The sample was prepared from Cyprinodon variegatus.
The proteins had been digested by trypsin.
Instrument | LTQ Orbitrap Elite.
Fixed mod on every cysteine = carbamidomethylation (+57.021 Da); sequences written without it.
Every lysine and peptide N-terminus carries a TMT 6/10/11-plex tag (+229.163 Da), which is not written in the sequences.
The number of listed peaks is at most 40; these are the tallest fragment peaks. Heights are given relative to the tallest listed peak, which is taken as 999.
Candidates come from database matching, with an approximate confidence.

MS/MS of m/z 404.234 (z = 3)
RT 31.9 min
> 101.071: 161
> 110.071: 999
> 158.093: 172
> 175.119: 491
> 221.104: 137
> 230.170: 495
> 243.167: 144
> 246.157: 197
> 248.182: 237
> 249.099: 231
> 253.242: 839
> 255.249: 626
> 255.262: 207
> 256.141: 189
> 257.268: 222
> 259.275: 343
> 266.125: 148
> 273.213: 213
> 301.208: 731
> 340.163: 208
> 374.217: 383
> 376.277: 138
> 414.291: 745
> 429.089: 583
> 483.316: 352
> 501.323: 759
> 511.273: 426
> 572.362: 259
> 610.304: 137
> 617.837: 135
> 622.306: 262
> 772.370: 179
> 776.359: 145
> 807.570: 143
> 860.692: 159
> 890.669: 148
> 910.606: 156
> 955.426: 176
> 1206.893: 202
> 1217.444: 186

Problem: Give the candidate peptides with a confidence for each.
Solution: ALSAQHQAR
ID confidence: firm, 99%
Alternative assignments: none close

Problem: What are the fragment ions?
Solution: 101.071 = Q immonium, 110.071 = H immonium, 158.093 = y1-NH3, 175.119 = y1, 230.170 = cleaved tag, 246.157 = y2, 256.141 = y4++, 266.125 = internal QH, 273.213 = a1, 301.208 = b1, 374.217 = y3, 414.291 = b2, 483.316 = b3-H2O, 501.323 = b3, 511.273 = y4, 572.362 = b4, 622.306 = y5-NH3

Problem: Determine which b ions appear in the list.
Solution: b1, b2, b3 and b4.